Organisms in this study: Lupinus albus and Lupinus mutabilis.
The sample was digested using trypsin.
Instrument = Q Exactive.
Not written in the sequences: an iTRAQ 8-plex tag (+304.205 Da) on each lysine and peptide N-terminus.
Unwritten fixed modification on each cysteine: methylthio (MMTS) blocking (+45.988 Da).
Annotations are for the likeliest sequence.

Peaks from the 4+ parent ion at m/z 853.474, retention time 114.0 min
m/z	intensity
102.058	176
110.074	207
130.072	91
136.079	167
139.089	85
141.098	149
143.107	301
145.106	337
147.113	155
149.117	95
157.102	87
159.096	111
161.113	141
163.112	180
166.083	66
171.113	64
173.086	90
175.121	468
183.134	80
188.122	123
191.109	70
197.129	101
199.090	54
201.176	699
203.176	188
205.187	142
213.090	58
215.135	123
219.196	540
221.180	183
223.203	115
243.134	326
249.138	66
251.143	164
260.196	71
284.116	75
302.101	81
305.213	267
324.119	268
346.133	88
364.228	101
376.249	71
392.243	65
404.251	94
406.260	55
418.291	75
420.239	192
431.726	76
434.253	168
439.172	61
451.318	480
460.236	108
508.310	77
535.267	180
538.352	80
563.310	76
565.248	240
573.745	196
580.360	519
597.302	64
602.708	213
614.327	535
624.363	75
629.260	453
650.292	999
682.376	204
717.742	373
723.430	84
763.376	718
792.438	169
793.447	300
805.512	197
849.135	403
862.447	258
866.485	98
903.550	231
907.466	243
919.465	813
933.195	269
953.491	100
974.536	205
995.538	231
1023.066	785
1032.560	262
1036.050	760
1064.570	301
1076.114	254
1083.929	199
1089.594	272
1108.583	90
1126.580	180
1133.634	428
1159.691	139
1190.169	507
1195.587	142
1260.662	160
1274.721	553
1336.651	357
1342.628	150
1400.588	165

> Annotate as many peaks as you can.
y1 at 175.121, whole tag at 305.213, a1 at 392.243, b1 at 420.239, b2 at 535.267, y7++ at 580.360, y5-NH3 at 597.302, y10+++ at 602.708, y5 at 614.327, b3 at 650.292, y13+++ at 717.742, b4 at 763.376, b5 at 862.447, y10++ at 903.550, b6 at 919.465, b17+++ at 933.195, b7 at 1032.560, y13++ at 1076.114, b15++ at 1126.580, y14++ at 1133.634, y7 at 1159.691, y15++ at 1190.169, b9 at 1260.662, y8 at 1274.721

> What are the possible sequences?
- DDDIVGILDTEDVKDLKPLNDR (0.99)

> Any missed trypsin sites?
The number of missed sites is 1: after K14.

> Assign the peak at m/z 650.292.
m/z 650.292: b3, the first 3 residues (DDD), charge 1+.

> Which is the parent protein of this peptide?
20 kDa chaperonin, chloroplastic (LLUT_LOCUS5877, A0AAV1W6J5, Lupinus luteus), residues 137 to 158.

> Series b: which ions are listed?
b1, b2, b3, b4, b5, b6, b7, b9, b15 and b17.